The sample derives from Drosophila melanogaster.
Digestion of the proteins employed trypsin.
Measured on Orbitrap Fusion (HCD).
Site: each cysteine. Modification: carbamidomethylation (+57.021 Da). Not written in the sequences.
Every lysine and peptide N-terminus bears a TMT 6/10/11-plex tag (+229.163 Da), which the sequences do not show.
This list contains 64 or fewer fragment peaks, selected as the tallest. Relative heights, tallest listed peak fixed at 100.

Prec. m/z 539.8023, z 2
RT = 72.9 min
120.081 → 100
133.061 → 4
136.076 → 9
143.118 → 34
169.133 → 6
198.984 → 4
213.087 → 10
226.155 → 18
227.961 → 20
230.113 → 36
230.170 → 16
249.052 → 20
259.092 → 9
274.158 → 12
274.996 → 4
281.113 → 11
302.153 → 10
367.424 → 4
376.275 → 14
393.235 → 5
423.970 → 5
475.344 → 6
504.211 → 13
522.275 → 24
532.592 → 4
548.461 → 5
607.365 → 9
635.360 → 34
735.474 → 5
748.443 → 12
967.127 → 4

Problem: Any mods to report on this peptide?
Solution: No reportable modification.

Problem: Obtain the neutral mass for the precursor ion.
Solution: Applying (m/z − 1.00728) × 2 yields 1077.590 Da.

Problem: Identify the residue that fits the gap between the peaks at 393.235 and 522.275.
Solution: A gap of 129.040 fits glutamate (E), residue mass 129.043.

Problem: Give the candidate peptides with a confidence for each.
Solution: YELLTPN
Probability: 0.99

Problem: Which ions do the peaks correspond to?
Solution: 133.061 is y1; 136.076 is Y immonium; 213.087 is y2-NH3; 230.113 is y2; 230.170 is intact tag; 393.235 is b1; 522.275 is b2; 607.365 is a3; 635.360 is b3; 748.443 is b4

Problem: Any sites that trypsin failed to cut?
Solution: Missed sites: 0.

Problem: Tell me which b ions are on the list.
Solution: b1, b2, b3 and b4.

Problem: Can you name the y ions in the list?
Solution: y1 and y2.

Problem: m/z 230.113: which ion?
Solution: The identity of the m/z 230.113 peak is y2: the last 2 residues (PN), charge 1+.